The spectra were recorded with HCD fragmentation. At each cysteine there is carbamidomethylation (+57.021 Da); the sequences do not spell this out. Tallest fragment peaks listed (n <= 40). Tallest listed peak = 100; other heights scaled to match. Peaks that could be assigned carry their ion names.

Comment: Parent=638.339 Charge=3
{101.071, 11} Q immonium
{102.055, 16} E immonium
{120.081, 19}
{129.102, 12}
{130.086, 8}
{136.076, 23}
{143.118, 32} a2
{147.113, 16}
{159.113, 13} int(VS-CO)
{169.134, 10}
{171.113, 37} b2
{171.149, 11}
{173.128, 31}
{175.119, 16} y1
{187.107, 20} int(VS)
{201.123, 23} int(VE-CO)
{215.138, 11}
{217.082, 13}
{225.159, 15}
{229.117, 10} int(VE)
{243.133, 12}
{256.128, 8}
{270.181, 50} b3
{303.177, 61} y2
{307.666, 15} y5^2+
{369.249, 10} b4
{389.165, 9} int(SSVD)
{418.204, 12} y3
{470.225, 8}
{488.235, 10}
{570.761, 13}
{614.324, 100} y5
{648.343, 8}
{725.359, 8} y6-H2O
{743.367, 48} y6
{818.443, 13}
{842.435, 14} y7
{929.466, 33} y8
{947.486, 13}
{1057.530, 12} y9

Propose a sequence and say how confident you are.
1. GLVVSSVDVQSVEPVDQR, 99%